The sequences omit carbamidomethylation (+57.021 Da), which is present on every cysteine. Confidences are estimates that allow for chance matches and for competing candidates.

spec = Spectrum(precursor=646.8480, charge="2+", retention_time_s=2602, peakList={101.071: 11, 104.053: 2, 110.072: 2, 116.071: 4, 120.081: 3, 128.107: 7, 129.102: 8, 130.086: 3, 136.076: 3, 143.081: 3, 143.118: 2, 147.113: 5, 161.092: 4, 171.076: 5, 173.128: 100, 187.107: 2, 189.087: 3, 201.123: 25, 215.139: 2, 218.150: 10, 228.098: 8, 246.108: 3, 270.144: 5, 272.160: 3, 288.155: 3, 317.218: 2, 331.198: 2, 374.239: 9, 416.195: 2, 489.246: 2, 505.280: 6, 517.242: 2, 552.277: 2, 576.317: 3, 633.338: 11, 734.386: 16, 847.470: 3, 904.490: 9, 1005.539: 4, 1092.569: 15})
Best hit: TVSTGLTGAMGVAK
How sure: 0.99
Competing matches: -
Modified residues: none; Calculated mass: 1291.6806 Da; Share of listed intensity explained: 86%; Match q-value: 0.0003; Protein match: Perilipin-4 (PLIN4, A0A3Q2LFC7); Organism: Equus caballus; Precursor neutral mass: 1291.681 Da; Peptide ends: one end was not made by the enzyme; Residues the ladder does not order: T1-V2
Annotated peaks:
imm(M): 104.053
y1-H2O: 129.102
y1-NH3: 130.086
y1: 147.113
internal-ST-CO: 161.092
internal-ST-H2O: 171.076
a2: 173.128
internal-VS: 187.107
internal-ST: 189.087
b2: 201.123
internal-LT: 215.139
y2: 218.150
internal-STG-H2O: 228.098
internal-STG: 246.108
b3-H2O: 270.144
internal-TGL: 272.160
b3: 288.155
y3: 317.218
y4: 374.239
y5: 505.280
y6: 576.317
y7: 633.338
y8: 734.386
y9: 847.470
y10: 904.490
y11: 1005.539
y12: 1092.569

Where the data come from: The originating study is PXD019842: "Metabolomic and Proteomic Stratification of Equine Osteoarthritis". Sampled organism(s): Equus caballus. The sample: material: synovial fluid; extract: ProteoMiner depleted. Digestion: trypsin. MS used: Q Exactive.